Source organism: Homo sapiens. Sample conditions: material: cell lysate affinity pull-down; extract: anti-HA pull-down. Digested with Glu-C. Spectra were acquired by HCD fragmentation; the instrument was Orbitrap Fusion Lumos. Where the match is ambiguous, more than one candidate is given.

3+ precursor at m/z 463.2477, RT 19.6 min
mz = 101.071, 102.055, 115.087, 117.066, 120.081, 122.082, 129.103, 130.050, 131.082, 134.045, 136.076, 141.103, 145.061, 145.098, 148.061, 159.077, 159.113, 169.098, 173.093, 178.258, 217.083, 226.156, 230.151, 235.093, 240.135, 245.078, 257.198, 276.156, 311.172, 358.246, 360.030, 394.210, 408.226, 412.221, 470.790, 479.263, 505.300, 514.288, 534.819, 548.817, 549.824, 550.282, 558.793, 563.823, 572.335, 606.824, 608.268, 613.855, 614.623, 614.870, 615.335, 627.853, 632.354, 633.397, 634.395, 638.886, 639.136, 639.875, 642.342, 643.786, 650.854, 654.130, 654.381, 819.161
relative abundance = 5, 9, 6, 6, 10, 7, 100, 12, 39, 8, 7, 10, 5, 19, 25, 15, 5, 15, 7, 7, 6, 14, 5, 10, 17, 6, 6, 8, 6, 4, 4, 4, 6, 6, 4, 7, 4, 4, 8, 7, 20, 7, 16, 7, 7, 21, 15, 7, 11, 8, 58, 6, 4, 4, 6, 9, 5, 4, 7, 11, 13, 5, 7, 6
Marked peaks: y11++ = 615.335, a2 = 131.082, y11-NH3++ = 606.824, y10++ = 558.793, b2 = 159.077, y12++ = 650.854, y1 = 134.045, b11++ = 563.823, y10-NH3++ = 550.282, y12-NH3++ = 642.342, b12++ = 627.853, y2-NH3 = 245.078, imm. Q = 101.071, b10++ = 514.288
Hits:
1) SALTARDRVGVQD | 99%
Modified residues: none
Elemental formula: C56H98N20O21
Monoisotopic mass: 1386.7215 Da
Error: -0.2 ppm
Backbone bonds with an ion: 6 of 12
Source protein: Unconventional myosin-Ic (MYO1C, O00159)
Position in protein: 38-50
Taxon: Homo sapiens
Observed mass: 1386.721 Da
Peptide ends: one end was not made by the enzyme
Residues whose order the peaks leave open: T4-G10